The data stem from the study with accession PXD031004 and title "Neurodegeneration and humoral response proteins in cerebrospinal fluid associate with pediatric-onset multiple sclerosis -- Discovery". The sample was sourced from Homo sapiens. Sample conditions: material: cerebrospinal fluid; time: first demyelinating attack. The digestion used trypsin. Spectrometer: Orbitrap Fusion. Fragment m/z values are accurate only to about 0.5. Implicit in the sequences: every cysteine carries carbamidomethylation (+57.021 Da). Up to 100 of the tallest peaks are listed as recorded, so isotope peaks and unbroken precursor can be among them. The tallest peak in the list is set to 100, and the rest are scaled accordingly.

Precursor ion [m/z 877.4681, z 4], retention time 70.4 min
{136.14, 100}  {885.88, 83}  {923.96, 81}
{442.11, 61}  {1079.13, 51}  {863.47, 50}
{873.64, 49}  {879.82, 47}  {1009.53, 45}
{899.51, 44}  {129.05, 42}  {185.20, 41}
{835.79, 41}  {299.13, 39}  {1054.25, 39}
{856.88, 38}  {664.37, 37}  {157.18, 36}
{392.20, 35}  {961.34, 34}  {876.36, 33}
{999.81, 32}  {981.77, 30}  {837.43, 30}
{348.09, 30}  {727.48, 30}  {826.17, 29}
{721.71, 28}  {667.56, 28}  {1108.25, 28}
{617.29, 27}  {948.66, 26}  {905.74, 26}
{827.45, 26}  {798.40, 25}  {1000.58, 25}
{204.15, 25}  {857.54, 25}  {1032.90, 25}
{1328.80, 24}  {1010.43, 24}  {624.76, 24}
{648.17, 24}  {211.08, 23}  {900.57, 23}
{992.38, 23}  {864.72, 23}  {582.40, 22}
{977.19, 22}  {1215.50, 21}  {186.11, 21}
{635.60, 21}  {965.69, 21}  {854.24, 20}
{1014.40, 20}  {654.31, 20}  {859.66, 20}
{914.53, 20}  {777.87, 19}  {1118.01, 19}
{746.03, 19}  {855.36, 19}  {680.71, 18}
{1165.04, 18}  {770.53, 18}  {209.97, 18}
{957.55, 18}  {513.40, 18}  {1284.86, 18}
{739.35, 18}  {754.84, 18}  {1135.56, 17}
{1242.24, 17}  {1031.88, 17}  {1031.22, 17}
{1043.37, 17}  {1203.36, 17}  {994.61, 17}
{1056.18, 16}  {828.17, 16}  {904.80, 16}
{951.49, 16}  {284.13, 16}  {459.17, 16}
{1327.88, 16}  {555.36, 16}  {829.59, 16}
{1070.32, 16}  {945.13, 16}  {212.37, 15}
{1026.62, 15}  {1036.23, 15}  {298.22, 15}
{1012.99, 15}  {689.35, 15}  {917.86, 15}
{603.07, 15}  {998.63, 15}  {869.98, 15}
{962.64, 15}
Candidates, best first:
- ALYYDLISSPDIHGTYKELLDTVTAPQKNLK (confidence 0.99)
PTMs: none | Molecular formula: C160H252N38O50 | Calculated mass: 3505.8345 Da | Matched intensity: 29% | Bonds covered: 15 of 30 | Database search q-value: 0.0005 | Protein: Pigment epithelium-derived factor (SERPINF1, P36955) | Measured neutral mass: 3505.843 Da
Assignments: 129.05 (y1-H2O) | 136.14 (imm Y) | 157.18 (a2) | 185.20 (b2) | 348.09 (b3) | 664.37 (y12++) | 727.48 (y6) | 739.35 (b6) | 798.40 (y7) | 856.88 (y23+++) | 885.88 (y24+++) | 899.51 (y8) | 900.57 (y8 13C) | 905.74 (b16++) | 961.34 (y26+++) | 981.77 (y17++) | 998.63 (y9) | 999.81 (y27+++) | 1026.62 (b9) | 1054.25 (y28+++) | 1284.86 (y23++) | 1327.88 (y12)